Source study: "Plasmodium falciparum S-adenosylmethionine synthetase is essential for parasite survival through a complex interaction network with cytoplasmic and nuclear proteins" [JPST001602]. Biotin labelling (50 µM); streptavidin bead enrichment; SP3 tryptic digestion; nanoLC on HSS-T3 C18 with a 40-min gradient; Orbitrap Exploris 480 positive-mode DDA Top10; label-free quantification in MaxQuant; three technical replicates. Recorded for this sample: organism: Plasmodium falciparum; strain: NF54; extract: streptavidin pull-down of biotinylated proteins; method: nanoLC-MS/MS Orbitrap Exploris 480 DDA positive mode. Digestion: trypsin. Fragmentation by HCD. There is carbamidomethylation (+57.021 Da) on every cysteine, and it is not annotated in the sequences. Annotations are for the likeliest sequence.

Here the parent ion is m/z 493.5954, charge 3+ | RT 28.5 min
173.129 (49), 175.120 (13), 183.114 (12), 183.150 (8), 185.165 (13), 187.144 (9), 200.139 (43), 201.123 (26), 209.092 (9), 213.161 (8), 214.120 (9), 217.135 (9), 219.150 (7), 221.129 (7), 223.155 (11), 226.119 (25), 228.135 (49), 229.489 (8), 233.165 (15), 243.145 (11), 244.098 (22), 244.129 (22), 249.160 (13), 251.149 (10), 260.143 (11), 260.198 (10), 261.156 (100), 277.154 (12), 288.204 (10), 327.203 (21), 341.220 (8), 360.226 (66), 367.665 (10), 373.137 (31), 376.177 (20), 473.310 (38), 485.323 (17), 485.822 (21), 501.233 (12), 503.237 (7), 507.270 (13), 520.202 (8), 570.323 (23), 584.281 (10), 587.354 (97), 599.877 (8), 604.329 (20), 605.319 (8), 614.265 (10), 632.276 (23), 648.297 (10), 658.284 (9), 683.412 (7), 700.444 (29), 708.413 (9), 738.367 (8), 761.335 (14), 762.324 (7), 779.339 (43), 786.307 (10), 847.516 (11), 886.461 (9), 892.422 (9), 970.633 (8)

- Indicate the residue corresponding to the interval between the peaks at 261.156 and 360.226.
  The distance between the peaks is 99.070, which fits the residue mass of valine (V), 99.068.

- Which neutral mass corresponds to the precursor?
  Neutral mass: 1477.764 Da; formula: (m/z − 1.00728) × 3.

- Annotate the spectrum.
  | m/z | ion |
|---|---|
| 185.165 | internal-LV-CO |
| 200.139 | internal-LN-CO |
| 213.161 | internal-LV |
| 214.120 | internal-VN |
| 228.135 | internal-LN |
| 243.145 | y2-H2O |
| 244.129 | y2-NH3 |
| 260.143 | b2 |
| 261.156 | y2 |
| 327.203 | internal-NLV |
| 341.220 | internal-LNL |
| 360.226 | y3 |
| 373.137 | internal-NEE |
| 473.310 | y4 |
| 501.233 | internal-KNEE |
| 503.237 | b4 |
| 520.202 | internal-NEEF |
| 570.323 | y5-NH3 |
| 587.354 | y5 |
| 614.265 | b5-H2O |
| 632.276 | b5 |
| 683.412 | y6-NH3 |
| 700.444 | y6 |
| 761.335 | b6-H2O |
| 762.324 | b6-NH3 |
| 779.339 | b6 |
| 847.516 | y7 |
| 892.422 | b7 |

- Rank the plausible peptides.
  1. MKNEEFLNLVNK (confident)

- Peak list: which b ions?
  b2, b4, b5, b6 and b7.

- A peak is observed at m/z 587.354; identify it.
  Ion y5 is the peak at m/z 587.354: the last 5 residues (NLVNK), charge 1+.